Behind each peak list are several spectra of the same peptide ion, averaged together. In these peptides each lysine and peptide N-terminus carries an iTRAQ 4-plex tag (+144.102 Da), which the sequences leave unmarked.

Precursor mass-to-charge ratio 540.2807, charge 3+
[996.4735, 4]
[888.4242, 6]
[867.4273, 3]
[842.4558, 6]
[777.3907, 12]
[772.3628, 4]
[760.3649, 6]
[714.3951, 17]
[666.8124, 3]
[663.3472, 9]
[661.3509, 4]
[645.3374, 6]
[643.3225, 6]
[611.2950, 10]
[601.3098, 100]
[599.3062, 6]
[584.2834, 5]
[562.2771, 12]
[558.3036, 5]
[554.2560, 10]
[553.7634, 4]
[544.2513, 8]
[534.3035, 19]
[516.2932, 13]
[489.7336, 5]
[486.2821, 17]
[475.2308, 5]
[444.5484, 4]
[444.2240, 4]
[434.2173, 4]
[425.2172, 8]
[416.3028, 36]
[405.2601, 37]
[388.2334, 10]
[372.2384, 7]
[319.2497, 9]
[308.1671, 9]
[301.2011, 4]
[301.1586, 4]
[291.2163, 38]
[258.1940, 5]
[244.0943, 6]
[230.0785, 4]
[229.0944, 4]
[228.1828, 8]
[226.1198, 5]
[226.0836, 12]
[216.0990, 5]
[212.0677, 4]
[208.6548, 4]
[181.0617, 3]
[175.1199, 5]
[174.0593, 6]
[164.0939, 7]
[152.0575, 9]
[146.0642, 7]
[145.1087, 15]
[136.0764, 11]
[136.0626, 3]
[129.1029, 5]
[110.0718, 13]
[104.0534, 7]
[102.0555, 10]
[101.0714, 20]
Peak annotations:
* 291.22 = y1
* 405.26 = y2
* 534.30 = y3
* 663.35 = y4
* 777.39 = y5
* 258.19 = b1
* 372.24 = b2
* 486.28 = b3
* 601.31 = b4
* 714.40 = b5
* 842.46 = b6
* 388.23 = y2-NH3
* 516.29 = y3-H2O
* 645.34 = y4-H2O
* 760.36 = y5-NH3
* 888.42 = y6-NH3
* 444.22 = y6-H2O++
* 584.28 = b4-NH3
* 216.10 = NE-CO internal
* 226.08 = NE-H2O internal
* 229.09 = NN internal
* 230.08 = ND internal
* 244.09 = NE internal
* 101.07 = Q immonium
* 102.06 = E immonium
* 145.11 = whole tag
ID: INNDIQNEENK
Conf.: confident
Intensity explained: 60%; Residues the ladder does not order: none

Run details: The sample is from Plasmodium falciparum. Acquired with HCD fragmentation.